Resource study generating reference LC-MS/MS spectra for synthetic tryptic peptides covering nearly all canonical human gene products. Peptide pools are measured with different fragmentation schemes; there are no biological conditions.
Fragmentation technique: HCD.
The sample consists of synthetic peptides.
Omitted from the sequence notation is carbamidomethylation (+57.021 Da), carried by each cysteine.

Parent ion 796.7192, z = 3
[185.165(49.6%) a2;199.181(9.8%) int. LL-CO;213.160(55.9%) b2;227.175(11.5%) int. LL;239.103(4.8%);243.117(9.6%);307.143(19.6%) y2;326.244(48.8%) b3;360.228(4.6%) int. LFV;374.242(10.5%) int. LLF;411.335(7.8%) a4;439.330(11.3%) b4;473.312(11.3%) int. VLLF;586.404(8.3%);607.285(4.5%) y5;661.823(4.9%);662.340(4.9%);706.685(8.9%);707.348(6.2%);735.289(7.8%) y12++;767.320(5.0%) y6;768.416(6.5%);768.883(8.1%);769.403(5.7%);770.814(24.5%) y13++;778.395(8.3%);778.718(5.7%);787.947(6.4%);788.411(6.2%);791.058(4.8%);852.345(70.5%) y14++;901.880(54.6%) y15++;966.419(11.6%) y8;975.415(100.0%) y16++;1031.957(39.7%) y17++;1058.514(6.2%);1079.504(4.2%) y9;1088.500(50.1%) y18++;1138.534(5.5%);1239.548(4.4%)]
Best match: LVLLFVYADDCLAQCGKDCK, high
Modified residues: only the fixed ones; Chemical formula: C104H166N26O32S3; Intensity explained: 84%; Bond coverage: 12 of 19; Observed mass: 2387.136 Da